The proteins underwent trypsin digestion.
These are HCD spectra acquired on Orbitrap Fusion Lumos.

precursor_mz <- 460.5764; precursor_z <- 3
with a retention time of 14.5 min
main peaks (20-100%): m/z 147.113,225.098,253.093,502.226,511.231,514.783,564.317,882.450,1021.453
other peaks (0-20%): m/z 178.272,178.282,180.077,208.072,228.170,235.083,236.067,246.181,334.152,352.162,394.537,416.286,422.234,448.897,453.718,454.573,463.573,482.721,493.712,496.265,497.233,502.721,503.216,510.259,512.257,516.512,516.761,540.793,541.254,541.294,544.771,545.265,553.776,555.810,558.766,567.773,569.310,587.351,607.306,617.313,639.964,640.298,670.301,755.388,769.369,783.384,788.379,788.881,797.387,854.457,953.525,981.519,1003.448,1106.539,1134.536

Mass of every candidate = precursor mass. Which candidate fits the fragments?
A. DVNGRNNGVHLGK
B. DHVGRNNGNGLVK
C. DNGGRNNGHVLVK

Choice B, DHVGRNNGNGLVK. Matches (b and y ions) = 2 for A, 14 for B and 7 for C.

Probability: 99%
Identified fragments:
y1	147.113
a2	225.098
y2-H2O	228.170
b2-H2O	235.083
y2	246.181
b2	253.093
b3-H2O	334.152
b3	352.162
y4	416.286
y12+++	422.234
precursor-H2O+++	454.573
b9++	482.721
b10-H2O++	502.226
b10-NH3++	502.721
b10++	511.231
y10++	514.783
b11-H2O++	558.766
y11++	564.317
b11++	567.773
y6	587.351
b12++	617.313
b10-H2O	1003.448
b10	1021.453
a11	1106.539
b11	1134.536